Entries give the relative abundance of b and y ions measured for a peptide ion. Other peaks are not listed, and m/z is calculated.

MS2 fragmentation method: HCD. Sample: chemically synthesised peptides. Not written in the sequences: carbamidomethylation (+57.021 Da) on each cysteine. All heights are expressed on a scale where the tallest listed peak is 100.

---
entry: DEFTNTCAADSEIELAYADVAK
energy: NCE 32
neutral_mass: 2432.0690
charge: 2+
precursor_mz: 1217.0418
mass: [218.150, 245.077, 317.218, 392.145, 432.245, 503.282, 666.346, 708.284, 737.383, 850.467, 979.509, 1092.594, 1308.668, 1423.695, 1494.732, 1565.769, 1725.800, 1826.848]
intensity: [37, 74, 27, 55, 45, 44, 100, 34, 91, 30, 66, 39, 35, 57, 80, 45, 49, 27]
ann: ["y2", "b2", "y3", "b3", "y4", "y5", "y6", "b6", "y7", "y8", "y9", "y10", "y12", "y13", "y14", "y15", "y16", "y17"]

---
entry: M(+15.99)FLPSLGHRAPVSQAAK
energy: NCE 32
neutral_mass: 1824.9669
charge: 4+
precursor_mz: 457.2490
mass: [147.113, 218.150, 252.642, 289.187, 295.111, 350.703, 355.537, 374.544, 408.195, 412.239, 417.246, 441.249, 441.573, 464.272, 473.600, 504.278, 511.295, 528.276, 532.802, 561.312, 592.280, 603.346, 617.854, 661.370, 700.399, 705.364, 709.897, 771.436]
intensity: [42, 18, 2, 23, 17, 2, 12, 10, 29, 7, 9, 25, 2, 9, 65, 42, 7, 25, 31, 100, 4, 6, 36, 53, 9, 2, 36, 22]
ann: ["y1", "y2", "y5^2+", "y3", "b2", "y7^2+", "y10^3+", "y11^3+", "b3", "y12^3+", "y4", "y13^3+", "b12^3+", "y9^2+", "y14^3+", "y5", "y15^3+", "b9^2+", "y10^2+", "y11^2+", "b5", "y6", "y12^2+", "y13^2+", "y7", "b6", "y14^2+", "y8"]

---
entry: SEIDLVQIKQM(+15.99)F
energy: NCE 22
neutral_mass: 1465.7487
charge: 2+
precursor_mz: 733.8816
mass: [166.086, 217.082, 313.122, 330.166, 441.180, 445.193, 558.277, 569.275, 625.844, 651.342, 657.345, 682.359, 785.404, 810.418, 898.488, 909.486, 1022.570, 1026.583, 1137.597, 1154.642, 1250.681, 1301.677]
intensity: [33, 42, 19, 17, 14, 46, 51, 80, 20, 71, 52, 52, 23, 100, 34, 73, 23, 8, 43, 46, 10, 15]
ann: ["y1", "b2", "y2", "b3", "y3", "b4", "b5", "y4", "y10^2+", "b11^2+", "b6", "y5", "b7", "y6", "b8", "y7", "y8", "b9", "y9", "b10", "y10", "b11"]

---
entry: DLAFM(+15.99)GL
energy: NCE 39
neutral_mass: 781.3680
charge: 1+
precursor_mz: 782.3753
mass: [132.102, 189.123, 229.118, 300.155, 336.159, 447.224, 483.227, 554.264, 594.259]
intensity: [1, 4, 73, 100, 57, 15, 11, 3, 3]
ann: ["y1", "y2", "b2", "b3", "y3", "b4", "y4", "y5", "b5"]

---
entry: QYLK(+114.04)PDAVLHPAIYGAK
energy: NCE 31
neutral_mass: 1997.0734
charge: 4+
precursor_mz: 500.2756
mass: [147.113, 218.150, 275.171, 292.129, 324.179, 360.208, 405.213, 428.737, 438.235, 451.250, 485.279, 531.963, 534.814, 551.319, 569.658, 570.332, 575.310, 622.356, 627.846, 647.351, 676.372, 719.409, 797.441, 856.468, 969.552, 1068.620, 1139.657]
intensity: [17, 4, 7, 9, 4, 41, 11, 19, 14, 52, 13, 9, 14, 11, 2, 39, 2, 14, 37, 4, 95, 100, 2, 29, 17, 2, 2]
ann: ["y1", "y2", "y3", "b2", "b4^2+", "y7^2+", "b3", "y8^2+", "y4", "y13^3+", "y9^2+", "y14^3+", "y10^2+", "y5", "y15^3+", "y11^2+", "b14^3+", "y6", "y12^2+", "b4", "y13^2+", "y7", "y14^2+", "y8", "y9", "y10", "y11"]

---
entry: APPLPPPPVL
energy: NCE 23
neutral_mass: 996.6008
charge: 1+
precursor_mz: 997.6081
mass: [379.234, 425.276, 476.287, 522.329, 573.340, 619.381, 670.392, 829.518, 866.513, 926.571]
intensity: [2, 4, 8, 6, 3, 100, 1, 4, 3, 4]
ann: ["b4", "y4", "b5", "y5", "b6", "y6", "b7", "y8", "b9", "y9"]

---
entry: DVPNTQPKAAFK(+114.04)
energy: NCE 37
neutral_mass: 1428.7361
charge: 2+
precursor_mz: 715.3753
mass: [215.103, 261.156, 408.224, 479.261, 550.298, 608.328, 678.393, 775.446, 903.505, 951.489, 1004.552, 1118.595, 1215.648]
intensity: [7, 77, 56, 19, 14, 5, 8, 100, 3, 4, 22, 14, 11]
ann: ["b2", "y1", "y2", "y3", "y4", "y10^2+", "y5", "y6", "y7", "b9", "y8", "y9", "y10"]

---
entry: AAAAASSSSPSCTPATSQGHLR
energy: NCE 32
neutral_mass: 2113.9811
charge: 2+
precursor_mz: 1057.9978
mass: [143.081, 175.119, 214.119, 285.156, 288.203, 356.193, 425.262, 443.225, 482.283, 530.257, 610.342, 617.289, 697.374, 704.321, 706.341, 749.857, 798.422, 836.889, 869.459, 880.405, 915.924, 951.442, 966.512, 986.961, 1067.559, 1227.590, 1314.622, 1411.675, 1498.707, 1585.739, 1672.771, 1759.803, 1830.840]
intensity: [7, 9, 19, 31, 6, 19, 3, 6, 8, 4, 6, 3, 16, 3, 10, 4, 8, 3, 3, 4, 7, 5, 65, 3, 17, 10, 9, 100, 29, 25, 17, 17, 6]
ann: ["b2", "y1", "b3", "b4", "y2", "b5", "y3", "b6", "y4", "b7", "y5", "b8", "y6", "b9", "y13^2+", "y14^2+", "y7", "y16^2+", "y8", "y17^2+", "y18^2+", "y19^2+", "y9", "y20^2+", "y10", "y11", "y12", "y13", "y14", "y15", "y16", "y17", "y18"]

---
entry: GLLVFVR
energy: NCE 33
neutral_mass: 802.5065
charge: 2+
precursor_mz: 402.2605
mass: [171.113, 175.119, 274.187, 284.197, 421.256, 520.324, 633.408]
intensity: [31, 33, 10, 15, 89, 100, 94]
ann: ["b2", "y1", "y2", "b3", "y3", "y4", "y5"]

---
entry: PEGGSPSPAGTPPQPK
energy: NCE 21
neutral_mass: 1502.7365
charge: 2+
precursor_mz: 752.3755
mass: [227.103, 244.166, 284.124, 341.146, 428.178, 469.277, 538.790, 566.330, 612.262, 639.328, 667.377, 703.849, 724.399, 780.352, 892.489, 938.421, 979.521, 1076.573, 1163.605, 1260.585, 1277.648]
intensity: [19, 44, 5, 5, 74, 3, 3, 75, 30, 19, 3, 5, 13, 14, 41, 51, 4, 100, 5, 31, 18]
ann: ["b2", "y2", "b3", "b4", "b5", "y4", "y11^2+", "y5", "b7", "y14^2+", "y6", "y15^2+", "y7", "b9", "y9", "b11", "y10", "y11", "y12", "b14", "y14"]

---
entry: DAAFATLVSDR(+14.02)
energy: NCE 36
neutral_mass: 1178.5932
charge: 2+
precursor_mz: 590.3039
mass: [187.071, 189.135, 258.108, 304.162, 391.194, 405.177, 476.214, 490.262, 577.262, 603.346, 704.394, 775.431, 922.499, 993.536]
intensity: [100, 39, 77, 5, 26, 11, 3, 48, 1, 36, 78, 85, 41, 10]
ann: ["b2", "y1", "b3", "y2", "y3", "b4", "b5", "y4", "b6", "y5", "y6", "y7", "y8", "y9"]